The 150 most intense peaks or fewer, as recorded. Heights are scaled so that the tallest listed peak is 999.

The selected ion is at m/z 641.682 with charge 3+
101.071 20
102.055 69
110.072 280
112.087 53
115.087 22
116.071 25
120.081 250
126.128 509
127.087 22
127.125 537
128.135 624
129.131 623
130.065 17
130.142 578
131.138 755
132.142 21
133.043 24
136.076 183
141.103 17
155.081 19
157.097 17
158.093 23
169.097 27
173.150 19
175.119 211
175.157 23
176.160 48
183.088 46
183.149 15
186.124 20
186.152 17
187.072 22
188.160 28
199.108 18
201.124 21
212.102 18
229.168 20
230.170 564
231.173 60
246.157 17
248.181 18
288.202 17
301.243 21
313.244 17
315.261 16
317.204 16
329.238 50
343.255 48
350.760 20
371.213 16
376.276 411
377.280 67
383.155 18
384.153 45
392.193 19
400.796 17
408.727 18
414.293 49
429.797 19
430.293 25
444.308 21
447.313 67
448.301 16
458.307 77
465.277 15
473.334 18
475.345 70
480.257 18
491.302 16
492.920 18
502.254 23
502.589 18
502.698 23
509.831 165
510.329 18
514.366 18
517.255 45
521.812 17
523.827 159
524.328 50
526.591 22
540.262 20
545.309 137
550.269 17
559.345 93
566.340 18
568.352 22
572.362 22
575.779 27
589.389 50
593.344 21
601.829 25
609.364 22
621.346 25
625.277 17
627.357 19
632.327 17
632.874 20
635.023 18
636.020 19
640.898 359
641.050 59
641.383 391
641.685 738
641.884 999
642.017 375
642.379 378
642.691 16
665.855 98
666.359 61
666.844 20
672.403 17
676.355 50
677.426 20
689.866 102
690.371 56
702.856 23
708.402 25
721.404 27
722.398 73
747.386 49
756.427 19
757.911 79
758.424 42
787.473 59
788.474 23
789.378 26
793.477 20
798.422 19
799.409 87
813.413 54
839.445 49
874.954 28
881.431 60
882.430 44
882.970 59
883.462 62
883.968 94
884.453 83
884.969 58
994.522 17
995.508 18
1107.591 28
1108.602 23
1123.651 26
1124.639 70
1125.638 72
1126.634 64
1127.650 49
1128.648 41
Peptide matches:
- [+229.1629]-VTN[+0.9840]RDIIC[+57.0215]QIAYAR 99%
Modifications: a TMT 6/10/11-plex tag on the N-terminus, deamidation on N3 and carbamidomethylation on C8
Elemental formula: C80[13C]4H140N23[15N]O25S
Calculated monoisotopic mass: 1922.0247 Da
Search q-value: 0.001
Protein match: Large ribosomal subunit protein uL18 (Rpl5, P47962)
Residues: 55-68
Order not fixed by the main ion series: R4-D5
Assigned peaks: 131.138 reporter, 641.685 parent^3, 128.135 reporter, 129.131 reporter, 130.142 reporter, 230.170 whole tag, 127.125 reporter, 126.128 reporter, 642.017 parent^3+i, 175.119 y1, 136.076 imm Y, 545.309 b3, 689.866 y11^2, 665.855 b9^2, 799.409 b5-NH3, 757.911 b11^2, 722.398 b10^2, 666.359 b9^2+i, 881.431 y7, 231.173 whole tag+i, 690.371 y11^2+i, 112.087 imm R-NH3, 329.238 b1, 747.386 y12^2, 839.445 b12^2, 882.430 y7+i, 874.954 b13^2, 1107.591 y9, 721.404 y6, 789.378 y13-NH3^2, 430.293 b2, 601.829 b8^2, 133.043 imm C(cam), 158.093 y1-NH3, 1108.602 y9+i, 301.243 a1, 593.344 y5, 132.142 reporter+i, 101.071 imm Q, 636.020 parent-NH3^3, 392.193 y3-NH3, 798.422 b5-H2O, 408.727 b5^2, 480.257 y4, 246.157 y2, 521.812 b7^2, 994.522 y8, 465.277 b6^2

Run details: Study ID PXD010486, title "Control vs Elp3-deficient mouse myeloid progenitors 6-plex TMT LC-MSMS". Sample source (organism): Mus musculus. Sample conditions: material: bone marrow myeloid progenitor cells (Lineage- Sca1- Kit+); genotypes mixed: control (Elp3 floxed) and Elp3-deficient (Elp3 floxed vav-iCre), 3 each. Proteins were cut into peptides with trypsin. Measurements were performed with Q Exactive as the instrument.